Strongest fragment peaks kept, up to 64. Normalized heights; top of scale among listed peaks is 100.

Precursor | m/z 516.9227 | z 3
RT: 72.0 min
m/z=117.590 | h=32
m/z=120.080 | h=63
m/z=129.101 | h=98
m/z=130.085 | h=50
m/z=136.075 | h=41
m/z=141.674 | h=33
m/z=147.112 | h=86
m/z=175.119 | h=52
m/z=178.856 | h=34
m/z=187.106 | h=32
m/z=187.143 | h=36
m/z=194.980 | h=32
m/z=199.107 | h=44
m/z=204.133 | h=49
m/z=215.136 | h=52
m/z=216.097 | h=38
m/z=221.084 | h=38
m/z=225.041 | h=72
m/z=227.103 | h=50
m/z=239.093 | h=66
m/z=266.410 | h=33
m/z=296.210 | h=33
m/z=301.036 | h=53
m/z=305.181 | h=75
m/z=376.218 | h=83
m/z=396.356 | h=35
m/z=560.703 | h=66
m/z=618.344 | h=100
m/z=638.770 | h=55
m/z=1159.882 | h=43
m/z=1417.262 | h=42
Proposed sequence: NTQDIDMIELATGK (confidence 0.90)
Calculated mass: 1547.7501 Da
Mass error: -2.5 ppm
Matched intensity: 38%
Cleavages seen: 6 of 13
Precursor neutral mass: 1547.746 Da
Order not fixed by the main ion series: N1-T2, Q3-I8, E9-L10
Peak assignments:
129.101 y1-H2O+
130.085 y1-NH3+
147.112 y1+
187.106 y2-NH3+
204.133 y2+
216.097 b2+
305.181 y3+
376.218 y4+
618.344 y6+

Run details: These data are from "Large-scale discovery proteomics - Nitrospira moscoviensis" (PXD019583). Origin (species): Nitrospira moscoviensis. Sample conditions: run type: fraction series; strain: M-1; genome: NZ_CP011801.1; material: cells; medium: NOB mineral salts medium with nitrite; setting: membrane bioreactor, steady state; extract: soluble protein fraction, high pH reversed-phase fractionated; fraction: high pH fraction 3. The peptides come from proteins digested with trypsin. For these measurements the instrument was Q Exactive.